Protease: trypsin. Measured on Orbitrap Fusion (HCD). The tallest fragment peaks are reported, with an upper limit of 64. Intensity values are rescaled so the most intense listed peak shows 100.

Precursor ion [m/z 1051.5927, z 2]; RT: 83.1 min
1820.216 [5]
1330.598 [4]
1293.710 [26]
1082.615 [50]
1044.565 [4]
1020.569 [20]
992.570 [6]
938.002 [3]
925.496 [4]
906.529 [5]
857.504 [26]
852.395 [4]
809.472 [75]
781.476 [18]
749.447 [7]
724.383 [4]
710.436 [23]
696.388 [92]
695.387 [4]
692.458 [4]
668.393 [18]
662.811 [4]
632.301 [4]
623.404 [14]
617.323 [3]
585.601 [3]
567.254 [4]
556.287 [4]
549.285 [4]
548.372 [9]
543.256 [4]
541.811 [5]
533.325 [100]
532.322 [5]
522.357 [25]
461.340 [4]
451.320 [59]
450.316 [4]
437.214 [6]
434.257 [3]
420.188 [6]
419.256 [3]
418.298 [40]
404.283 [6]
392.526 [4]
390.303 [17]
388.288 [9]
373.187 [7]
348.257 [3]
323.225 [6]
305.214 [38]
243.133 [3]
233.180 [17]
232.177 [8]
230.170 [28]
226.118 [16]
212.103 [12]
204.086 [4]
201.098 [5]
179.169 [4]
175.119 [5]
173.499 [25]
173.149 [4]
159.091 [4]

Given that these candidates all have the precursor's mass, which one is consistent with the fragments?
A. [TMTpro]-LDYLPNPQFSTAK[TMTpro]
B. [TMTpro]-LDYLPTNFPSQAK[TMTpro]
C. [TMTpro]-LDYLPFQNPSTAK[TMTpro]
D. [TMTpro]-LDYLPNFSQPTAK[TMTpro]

Candidate A, [TMTpro]-LDYLPNPQFSTAK[TMTpro]. Matched b and y ions by option: 14 for A, 8 for B, 10 for C and 12 for D.

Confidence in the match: very high, 99%
Labelled peaks: {"212.103": "PN internal", "226.118": "PQ internal", "305.214": "whole tag", "373.187": "PQF internal", "390.303": "a1", "418.298": "b1", "437.214": "PNPQ internal", "451.320": "y1", "522.357": "y2", "533.325": "b2", "541.811": "y7++", "623.404": "y3", "632.301": "PQFSTA internal", "668.393": "a3", "695.387": "y10-NH3++", "696.388": "b3", "710.436": "y4", "781.476": "a4", "809.472": "b4", "857.504": "y5", "906.529": "b5", "992.570": "a6", "1020.569": "b6", "1082.615": "y7", "1293.710": "y9"}